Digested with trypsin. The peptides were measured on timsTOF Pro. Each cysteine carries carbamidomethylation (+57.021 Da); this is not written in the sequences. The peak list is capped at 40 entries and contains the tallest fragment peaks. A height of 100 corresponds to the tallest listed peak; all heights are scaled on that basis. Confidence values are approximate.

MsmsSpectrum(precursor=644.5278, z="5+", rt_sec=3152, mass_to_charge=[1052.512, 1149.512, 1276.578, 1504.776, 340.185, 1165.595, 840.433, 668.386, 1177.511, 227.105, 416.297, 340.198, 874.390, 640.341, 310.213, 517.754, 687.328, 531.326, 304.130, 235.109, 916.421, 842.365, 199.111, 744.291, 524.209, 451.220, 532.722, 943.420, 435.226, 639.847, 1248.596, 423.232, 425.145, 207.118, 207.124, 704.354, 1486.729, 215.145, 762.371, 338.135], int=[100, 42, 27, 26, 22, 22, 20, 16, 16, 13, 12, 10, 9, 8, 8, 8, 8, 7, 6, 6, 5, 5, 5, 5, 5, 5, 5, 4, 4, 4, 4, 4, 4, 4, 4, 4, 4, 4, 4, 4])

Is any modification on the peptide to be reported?
Yes, specifically oxidation on M7.

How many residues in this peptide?
The peptide is 28 residues long.

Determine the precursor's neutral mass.
3217.603 Da; that is (m/z − 1.00728) times 5.

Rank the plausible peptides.
YASICQM[+15.9949]HGIVPIVEPEILPDGDHDLKR, confident, 98%

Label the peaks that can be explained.
internal EP (227.105); b2 (235.109); b3-H2O (304.130); internal IVP (310.213); internal PEI (340.185); y3 (416.297); internal DGDH (425.145); b4 (435.226); y9-H2O++ (517.754); b9-NH3++ (524.209); y4 (531.326); b9++ (532.722); y11++ (639.847); y5 (668.386); b12++ (687.328); y12++ (704.354); y7 (840.433); y9 (1052.512); a10 (1149.512); y10 (1165.595); b10 (1177.511); a11 (1248.596); b11 (1276.578); b13 (1486.729); y13 (1504.776)

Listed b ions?
b2, b4, b9, b10, b11, b12 and b13.

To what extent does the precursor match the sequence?
The calculated value is m/z 644.5253, and the resulting error is +3.9 ppm.

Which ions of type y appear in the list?
y3, y4, y5, y7, y9, y10, y11, y12 and y13.